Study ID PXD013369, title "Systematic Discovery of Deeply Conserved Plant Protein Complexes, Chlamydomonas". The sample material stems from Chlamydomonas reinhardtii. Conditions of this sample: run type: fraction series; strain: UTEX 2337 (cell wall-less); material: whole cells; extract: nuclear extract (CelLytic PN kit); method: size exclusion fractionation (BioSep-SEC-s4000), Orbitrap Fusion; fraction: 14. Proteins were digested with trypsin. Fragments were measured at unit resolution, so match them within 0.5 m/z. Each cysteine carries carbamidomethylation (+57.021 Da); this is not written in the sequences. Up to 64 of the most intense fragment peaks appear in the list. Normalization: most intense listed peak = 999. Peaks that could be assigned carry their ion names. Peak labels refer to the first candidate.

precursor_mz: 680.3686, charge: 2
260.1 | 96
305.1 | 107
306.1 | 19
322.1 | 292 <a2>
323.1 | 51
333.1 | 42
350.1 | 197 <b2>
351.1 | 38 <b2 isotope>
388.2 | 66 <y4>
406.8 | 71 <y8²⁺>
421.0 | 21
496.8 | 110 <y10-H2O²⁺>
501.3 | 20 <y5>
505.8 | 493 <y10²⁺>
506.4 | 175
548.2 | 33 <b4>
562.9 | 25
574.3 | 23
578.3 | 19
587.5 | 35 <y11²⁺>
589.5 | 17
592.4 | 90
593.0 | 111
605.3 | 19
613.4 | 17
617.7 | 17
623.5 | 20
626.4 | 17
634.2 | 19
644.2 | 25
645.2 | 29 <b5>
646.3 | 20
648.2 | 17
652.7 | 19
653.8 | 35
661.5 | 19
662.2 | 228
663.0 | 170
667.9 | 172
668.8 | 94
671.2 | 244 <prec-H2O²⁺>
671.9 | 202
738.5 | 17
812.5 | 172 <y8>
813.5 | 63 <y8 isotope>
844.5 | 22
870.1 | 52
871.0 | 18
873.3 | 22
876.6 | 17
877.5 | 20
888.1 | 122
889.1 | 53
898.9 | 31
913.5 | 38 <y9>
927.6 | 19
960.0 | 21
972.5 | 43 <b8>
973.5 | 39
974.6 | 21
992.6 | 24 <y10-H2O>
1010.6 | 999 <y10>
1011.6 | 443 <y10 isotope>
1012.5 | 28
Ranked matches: {"WYPTPTLLPSGK": "very strong"}
Formula: C66H98N14O17 | Monoisotopic mass: 1358.7234 Da | Share of listed intensity explained: 59% | Precursor neutral mass: 1358.723 Da